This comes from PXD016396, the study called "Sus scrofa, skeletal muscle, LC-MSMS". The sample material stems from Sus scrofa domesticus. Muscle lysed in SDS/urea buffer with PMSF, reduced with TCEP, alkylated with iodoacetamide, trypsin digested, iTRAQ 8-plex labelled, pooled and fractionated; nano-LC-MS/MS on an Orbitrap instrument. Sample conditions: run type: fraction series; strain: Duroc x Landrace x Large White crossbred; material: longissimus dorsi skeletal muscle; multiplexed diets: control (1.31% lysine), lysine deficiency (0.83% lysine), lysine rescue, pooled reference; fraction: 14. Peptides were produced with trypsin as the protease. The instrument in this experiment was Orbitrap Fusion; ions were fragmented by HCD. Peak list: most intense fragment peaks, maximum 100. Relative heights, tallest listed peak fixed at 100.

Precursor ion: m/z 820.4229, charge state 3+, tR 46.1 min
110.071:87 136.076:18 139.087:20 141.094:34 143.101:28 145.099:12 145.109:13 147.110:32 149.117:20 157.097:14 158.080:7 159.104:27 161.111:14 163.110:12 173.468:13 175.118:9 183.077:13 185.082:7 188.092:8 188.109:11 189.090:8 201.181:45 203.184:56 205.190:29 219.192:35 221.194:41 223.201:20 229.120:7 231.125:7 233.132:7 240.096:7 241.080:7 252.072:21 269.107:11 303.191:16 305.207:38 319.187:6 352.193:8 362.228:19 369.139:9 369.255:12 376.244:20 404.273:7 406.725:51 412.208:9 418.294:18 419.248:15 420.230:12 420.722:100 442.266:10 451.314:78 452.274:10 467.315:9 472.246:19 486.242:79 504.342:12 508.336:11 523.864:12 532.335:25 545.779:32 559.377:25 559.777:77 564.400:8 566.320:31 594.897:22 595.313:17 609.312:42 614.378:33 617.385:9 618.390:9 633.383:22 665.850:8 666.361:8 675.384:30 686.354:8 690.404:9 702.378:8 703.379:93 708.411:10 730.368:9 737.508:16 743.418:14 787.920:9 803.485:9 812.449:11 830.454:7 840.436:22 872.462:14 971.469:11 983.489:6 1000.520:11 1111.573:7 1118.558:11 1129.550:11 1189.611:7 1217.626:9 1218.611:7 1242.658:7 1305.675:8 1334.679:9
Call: [iTRAQ8plex]-FNHHMFVLEQEEYK[iTRAQ8plex]
P(correct): 99%
Mods: an iTRAQ 8-plex tag on the N-terminus and an iTRAQ 8-plex tag on K14
Molecular formula: C99[13C]14H167N27[15N]2O30S
Calculated monoisotopic mass: 2458.2565 Da
Precursor mass error: -3.9 ppm
Explained intensity: 42%
Bonds covered: 13 of 13
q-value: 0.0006
Measured neutral mass: 2458.247 Da
Termini: one end was not made by the enzyme
Order not shown by the fragments: none
Peak identities:
  110.07 immonium H
  136.08 immonium Y
  269.11 int HM
  352.19 b3^2
  412.21 b4-NH3^2
  420.72 b4^2
  451.31 y1
  452.27 b1
  486.24 b5^2
  559.78 b6^2
  566.32 b2
  609.31 b7^2
  614.38 y2
  665.85 b8^2
  675.38 a3
  686.35 b3-NH3
  703.38 b3
  730.37 b9^2
  743.42 y3
  840.44 b4
  872.46 y4
  971.47 b5
  983.49 y5-NH3
  1000.52 y5
  1118.56 b6
  1129.55 y6
  1189.61 a7
  1217.63 b7
  1242.66 y7